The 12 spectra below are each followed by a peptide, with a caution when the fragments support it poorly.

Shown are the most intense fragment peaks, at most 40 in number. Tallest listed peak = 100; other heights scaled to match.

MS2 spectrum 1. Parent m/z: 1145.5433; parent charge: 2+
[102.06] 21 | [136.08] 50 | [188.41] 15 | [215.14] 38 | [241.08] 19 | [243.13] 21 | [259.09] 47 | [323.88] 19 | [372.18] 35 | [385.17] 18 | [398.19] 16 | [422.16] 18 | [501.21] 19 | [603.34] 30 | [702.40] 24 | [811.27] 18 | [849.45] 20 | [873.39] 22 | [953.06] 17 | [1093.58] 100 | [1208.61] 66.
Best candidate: ELEEYSTEVDPFFVEEVVK with an M+2 precursor, probability 90%
Mods: none
Order not fixed by the main ion series: E1-L2, Y5-V9, P11-F12, E15-K19
Peak annotations:
ion	m/z
y9	1093.58
y10	1208.61
Y immonium	136.08
int(EE)	259.09
a2	215.14
b3	372.18
y5	603.34
y6	702.40
b2	243.13
a1	102.06
y7	849.45
b4	501.21
int(EEY)	422.16

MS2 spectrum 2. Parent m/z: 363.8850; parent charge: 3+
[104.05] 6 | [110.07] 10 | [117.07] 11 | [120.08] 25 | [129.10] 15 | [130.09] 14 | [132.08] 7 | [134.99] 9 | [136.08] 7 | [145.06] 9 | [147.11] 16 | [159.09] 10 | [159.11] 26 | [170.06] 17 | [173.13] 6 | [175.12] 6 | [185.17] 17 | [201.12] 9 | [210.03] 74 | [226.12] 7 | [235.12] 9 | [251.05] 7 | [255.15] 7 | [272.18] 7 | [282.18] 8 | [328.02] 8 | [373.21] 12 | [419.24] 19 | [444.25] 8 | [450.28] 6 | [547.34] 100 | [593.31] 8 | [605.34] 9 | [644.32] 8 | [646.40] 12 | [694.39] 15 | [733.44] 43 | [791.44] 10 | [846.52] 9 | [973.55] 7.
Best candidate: GSVISVPFRK, probability 99%
Mods: none
Precursor error: -1.0 ppm
Order not fixed by the main ion series: G1-S2, F8-R9
Peak annotations:
ion	m/z
y4	547.34
y6	733.44
F immonium	120.08
y1	147.11
y1-H2O	129.10
y1-NH3	130.09
y5	646.40
a2	117.07
y7	846.52
b2	145.06
int(IS)	201.12
b5	444.25
b3-H2O	226.12
y3	450.28
int(IS-CO)	173.13

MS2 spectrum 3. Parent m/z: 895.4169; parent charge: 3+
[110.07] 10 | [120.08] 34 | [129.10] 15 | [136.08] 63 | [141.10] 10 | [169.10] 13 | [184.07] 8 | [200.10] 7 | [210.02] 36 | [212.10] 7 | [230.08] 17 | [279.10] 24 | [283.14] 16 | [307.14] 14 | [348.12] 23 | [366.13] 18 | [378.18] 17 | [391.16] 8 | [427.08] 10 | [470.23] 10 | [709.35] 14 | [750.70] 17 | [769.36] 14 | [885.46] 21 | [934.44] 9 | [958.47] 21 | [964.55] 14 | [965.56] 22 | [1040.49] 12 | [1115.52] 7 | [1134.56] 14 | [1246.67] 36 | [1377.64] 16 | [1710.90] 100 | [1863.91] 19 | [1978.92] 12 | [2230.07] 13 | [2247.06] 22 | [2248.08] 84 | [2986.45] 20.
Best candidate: YDSAPATDGSGTALGWTVAWKN(-nh3)NYR, probability 20% / YDSAPATDGSGTALGWTVAWKNN(-nh3)YR, probability 20% / another sequence or form, probability 60%
These differ only in where the modification sits.
Peak annotations under the best match:
ion	m/z
y21	2248.08
Y immonium	136.08
b2	279.10
b3-H2O	348.12
y17	1863.91
b3	366.13
y11	1377.64
y9	1134.56
y21-H2O	2230.07
y18	1978.92
y19²⁺	1040.49
y7	934.44
y21-H2O²⁺	1115.52

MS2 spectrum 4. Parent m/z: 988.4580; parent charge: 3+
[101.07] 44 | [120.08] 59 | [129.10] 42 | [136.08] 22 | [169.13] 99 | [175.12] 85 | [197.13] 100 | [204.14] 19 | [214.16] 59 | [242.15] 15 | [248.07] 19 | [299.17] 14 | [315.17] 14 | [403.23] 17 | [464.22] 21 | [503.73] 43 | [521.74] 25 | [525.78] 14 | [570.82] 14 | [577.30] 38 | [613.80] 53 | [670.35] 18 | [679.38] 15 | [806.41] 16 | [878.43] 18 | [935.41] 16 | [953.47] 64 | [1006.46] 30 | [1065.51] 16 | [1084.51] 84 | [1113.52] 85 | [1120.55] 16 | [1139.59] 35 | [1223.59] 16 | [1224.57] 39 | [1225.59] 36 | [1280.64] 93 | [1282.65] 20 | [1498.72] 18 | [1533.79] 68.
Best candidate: TSFDEQQVALC(cam)SVDTPVMFTQIMEGK with an M+2 precursor, probability 90%
Mods: carbamidomethylation on C11
Order not fixed by the main ion series: T1-V8, L10-T15, P16-V17, T20-Q21, M23-E24, G25-K26
Peak annotations:
ion	m/z
y11	1280.64
y9	1084.51
y8	953.47
F immonium	120.08
Q immonium	101.07
y1-H2O	129.10
y5	577.30
b9	1006.46
y4	464.22
y2	204.14
b8	935.41
y7	806.41
int(QVA)	299.17
y3-H2O	315.17

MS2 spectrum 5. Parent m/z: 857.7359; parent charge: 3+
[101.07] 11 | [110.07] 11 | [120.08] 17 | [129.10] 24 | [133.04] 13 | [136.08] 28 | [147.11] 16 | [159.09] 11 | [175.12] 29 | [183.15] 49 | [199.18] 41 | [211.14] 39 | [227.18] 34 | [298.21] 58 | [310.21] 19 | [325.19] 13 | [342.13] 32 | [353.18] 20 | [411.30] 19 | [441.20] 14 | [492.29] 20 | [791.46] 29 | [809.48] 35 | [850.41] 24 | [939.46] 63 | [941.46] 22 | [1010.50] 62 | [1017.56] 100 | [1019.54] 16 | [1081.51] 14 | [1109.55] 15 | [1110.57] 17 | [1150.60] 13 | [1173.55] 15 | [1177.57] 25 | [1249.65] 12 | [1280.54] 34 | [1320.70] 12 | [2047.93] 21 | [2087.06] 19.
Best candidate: RVFIMDNC(cam)EDLC(cam)PEWLGFLR with an M+1 precursor, probability 90%
Mods: carbamidomethylation on C8 and carbamidomethylation on C12
Order not fixed by the main ion series: R1-D10, P13-E14, W15-L16, G17-L19
Peak annotations:
ion	m/z
y8	1017.56
b10	1280.54
y1	175.12
y6	791.46
y9	1177.57
y4	492.29
b2-NH3²⁺	120.08
C(cam) immonium	133.04
W immonium	159.09

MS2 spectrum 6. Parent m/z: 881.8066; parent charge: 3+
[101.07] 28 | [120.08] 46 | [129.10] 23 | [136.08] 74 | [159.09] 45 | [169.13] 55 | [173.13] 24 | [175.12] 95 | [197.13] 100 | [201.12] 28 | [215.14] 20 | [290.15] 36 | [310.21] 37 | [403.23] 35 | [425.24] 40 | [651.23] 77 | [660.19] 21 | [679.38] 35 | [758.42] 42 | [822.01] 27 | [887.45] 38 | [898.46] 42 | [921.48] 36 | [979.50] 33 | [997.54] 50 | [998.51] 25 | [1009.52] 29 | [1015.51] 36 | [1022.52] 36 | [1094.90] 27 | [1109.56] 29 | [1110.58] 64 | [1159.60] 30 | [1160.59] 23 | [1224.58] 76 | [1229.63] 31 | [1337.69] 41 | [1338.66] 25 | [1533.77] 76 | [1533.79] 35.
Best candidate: LGQLDGGSVAVLPVIDSTNQYLLDR, probability 99%
Mods: none
Precursor error: +2.4 ppm
Order not fixed by the main ion series: L1-A10, P13-I15, N19-Q20, Y21-L22
Peak annotations:
ion	m/z
y1	175.12
y10	1224.58
Y immonium	136.08
b11	997.54
b10	898.46
int(PVID)	425.24
int(VLP)	310.21
y7	921.48
y8	1022.52
y2	290.15
y13	1533.79
y5	679.38
y3	403.23
y9	1109.56
Q immonium	101.07

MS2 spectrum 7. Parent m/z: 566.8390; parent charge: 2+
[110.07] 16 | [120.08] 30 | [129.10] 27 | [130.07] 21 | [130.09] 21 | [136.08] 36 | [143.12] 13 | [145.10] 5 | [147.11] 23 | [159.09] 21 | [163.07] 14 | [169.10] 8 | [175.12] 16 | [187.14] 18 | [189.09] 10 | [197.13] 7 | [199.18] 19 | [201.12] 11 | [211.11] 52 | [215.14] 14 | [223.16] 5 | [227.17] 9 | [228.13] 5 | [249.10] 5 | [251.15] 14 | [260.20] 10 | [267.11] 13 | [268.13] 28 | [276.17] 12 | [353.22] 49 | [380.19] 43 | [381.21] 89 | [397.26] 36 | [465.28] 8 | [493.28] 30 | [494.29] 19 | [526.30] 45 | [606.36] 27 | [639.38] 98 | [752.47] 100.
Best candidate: LN(-nh3)GLLLEHIK, probability 70% / another sequence or form, probability 30%
Peak annotations:
ion	m/z
y6	752.47
y5	639.38
b4	381.21
b2	211.11
a4	353.22
y4	526.30
int(LEH)	380.19
y3	397.26
int(LLEH)	493.28
b3	268.13
y1-H2O	129.10
y1	147.11
y1-NH3	130.09
int(LL-CO)	199.18
b5	494.29
H immonium	110.07
int(HI)	251.15
int(EH)	267.11
y2	260.20
int(LL)	227.17
int(EH-H2O)	249.10
int(HI-CO)	223.16

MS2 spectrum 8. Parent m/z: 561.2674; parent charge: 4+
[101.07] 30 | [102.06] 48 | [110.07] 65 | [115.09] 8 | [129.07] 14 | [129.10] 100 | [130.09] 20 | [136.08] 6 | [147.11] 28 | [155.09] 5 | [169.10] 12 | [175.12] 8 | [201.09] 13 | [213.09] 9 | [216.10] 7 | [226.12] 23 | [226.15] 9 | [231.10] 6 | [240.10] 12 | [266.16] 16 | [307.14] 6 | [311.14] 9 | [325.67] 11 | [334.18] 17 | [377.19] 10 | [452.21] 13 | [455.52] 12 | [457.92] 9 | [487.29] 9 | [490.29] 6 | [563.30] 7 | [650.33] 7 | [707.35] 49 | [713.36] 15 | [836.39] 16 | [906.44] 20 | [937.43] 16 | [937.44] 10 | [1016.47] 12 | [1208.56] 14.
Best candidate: HKPAESQQQAAETEGSC(pam)NKK, probability 35% / another sequence or form, probability 65%
Peak annotations:
ion	m/z
y1-H2O	129.10
H immonium	110.07
y6	707.35
E immonium	102.06
Q immonium	101.07
y1	147.11
y1-NH3	130.09
b8	906.44
b2	266.16
y7	836.39
y11	1208.56
b6²⁺	325.67
y8	937.44
b5	563.30
b6	650.33

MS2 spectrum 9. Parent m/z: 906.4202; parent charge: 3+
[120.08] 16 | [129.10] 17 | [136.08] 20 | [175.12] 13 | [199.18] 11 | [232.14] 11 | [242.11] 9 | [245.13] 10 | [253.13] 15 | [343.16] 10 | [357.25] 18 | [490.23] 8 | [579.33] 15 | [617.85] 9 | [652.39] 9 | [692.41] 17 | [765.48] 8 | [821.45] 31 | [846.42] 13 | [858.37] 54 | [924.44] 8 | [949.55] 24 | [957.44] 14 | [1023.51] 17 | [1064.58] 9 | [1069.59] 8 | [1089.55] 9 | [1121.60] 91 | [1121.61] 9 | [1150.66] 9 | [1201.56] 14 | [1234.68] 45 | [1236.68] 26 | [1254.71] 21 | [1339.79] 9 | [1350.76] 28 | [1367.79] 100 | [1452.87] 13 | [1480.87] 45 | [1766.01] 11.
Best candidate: LLSTGHDAEVVYDDPFVGGSYFDGR with an M+1 precursor, probability 90%
Mods: none
Order not fixed by the main ion series: L1-E9, V11-D14, P15-F16, G18-D23
Peak annotations:
ion	m/z
y8	858.37
Y immonium	136.08
b10	1023.51
F immonium	120.08
y9	957.44
y11	1201.56
y1	175.12
y2	232.14
a2	199.18
b9	924.44

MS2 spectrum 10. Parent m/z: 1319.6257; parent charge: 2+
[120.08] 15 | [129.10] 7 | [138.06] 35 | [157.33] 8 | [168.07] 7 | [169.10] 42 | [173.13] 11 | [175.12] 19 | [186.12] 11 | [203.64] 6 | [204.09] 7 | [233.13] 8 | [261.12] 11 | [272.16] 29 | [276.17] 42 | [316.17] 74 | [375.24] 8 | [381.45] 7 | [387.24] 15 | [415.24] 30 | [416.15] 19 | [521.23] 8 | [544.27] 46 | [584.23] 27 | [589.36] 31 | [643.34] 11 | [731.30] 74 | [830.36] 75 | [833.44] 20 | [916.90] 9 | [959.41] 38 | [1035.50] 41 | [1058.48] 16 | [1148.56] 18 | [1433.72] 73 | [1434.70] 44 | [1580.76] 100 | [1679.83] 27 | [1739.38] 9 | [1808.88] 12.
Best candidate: GADGDPAFVEVFN(deam)GLISDEDTLVTR, probability 90%
Mods: deamidation on N13
Precursor error: -2.9 ppm
Order not fixed by the main ion series: G1-D5, P6-A7, N13-L15, S17-D18, E19-D20, T21-L22
Peak annotations:
ion	m/z
y14	1580.76
b9	830.36
int(PAF)	316.17
b8	731.30
y13	1433.72
int(PAFVE)	544.27
int(PA)	169.10
y2	276.17
y9	1035.50
b10	959.41
y5	589.36
int(PAFV)	415.24
y15	1679.83
b7	584.23
y7	833.44
b5	416.15
y1	175.12
y10	1148.56
b11	1058.48
F immonium	120.08
y16	1808.88
int(PAFVEV)	643.34
y3	375.24

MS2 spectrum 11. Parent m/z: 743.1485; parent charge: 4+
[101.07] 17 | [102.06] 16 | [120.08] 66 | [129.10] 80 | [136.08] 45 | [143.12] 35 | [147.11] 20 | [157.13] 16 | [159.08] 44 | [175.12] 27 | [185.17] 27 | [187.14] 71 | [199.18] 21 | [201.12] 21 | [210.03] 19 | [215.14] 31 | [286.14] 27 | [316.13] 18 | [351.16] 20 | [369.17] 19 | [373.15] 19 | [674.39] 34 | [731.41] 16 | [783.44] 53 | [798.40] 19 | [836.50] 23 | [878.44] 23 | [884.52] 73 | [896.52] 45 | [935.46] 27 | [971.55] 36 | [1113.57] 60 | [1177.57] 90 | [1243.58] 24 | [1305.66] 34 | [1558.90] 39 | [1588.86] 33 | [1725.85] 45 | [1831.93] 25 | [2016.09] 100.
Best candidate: GIDKQGALLLEQDGIIKPW(ox)M(ox)GGEISLR, probability 35% / another sequence or form, probability 65%
Peak annotations:
ion	m/z
y10	1177.57
y10-CH4SO	1113.57
b8	783.44
b9	896.52
a2	143.12
y6	674.39
y11	1305.66
y14	1588.86
b3	286.14
y1	175.12
y16	1831.93
y8	878.44
Q immonium	101.07
E immonium	102.06
y7	731.41

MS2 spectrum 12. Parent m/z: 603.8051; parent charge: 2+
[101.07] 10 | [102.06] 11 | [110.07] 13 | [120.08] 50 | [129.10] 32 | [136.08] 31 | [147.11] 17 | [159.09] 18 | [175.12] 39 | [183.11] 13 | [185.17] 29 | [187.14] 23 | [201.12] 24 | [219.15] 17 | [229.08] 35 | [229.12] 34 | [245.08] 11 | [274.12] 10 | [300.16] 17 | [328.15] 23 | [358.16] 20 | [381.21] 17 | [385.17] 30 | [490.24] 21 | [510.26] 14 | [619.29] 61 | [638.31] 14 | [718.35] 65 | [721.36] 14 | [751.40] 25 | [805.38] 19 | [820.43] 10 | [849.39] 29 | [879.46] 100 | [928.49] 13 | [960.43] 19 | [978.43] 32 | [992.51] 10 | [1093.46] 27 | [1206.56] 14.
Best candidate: (fo)-EAVGALQEYAK, probability 90%
Mods: formylation on the N-terminus
Precursor error: +2.3 ppm
Order not fixed by the main ion series: E1-A2, Y9-A10
Peak annotations:
ion	m/z
y8	879.46
b2	229.08
y1-H2O	129.10
Y immonium	136.08
b4	385.17
y6	751.40
y2-NH3	201.12
b3	328.15
y1	147.11
a3	300.16
y3	381.21
y5	638.31
y4	510.26
E immonium	102.06
Q immonium	101.07

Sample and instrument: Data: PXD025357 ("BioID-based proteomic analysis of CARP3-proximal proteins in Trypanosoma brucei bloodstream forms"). The origin of the sample is Trypanosoma brucei. The sample was digested using trypsin. Instrument: Q Exactive. Multiply charged fragments may be listed at their singly charged m/z, since the data were charge-deconvoluted.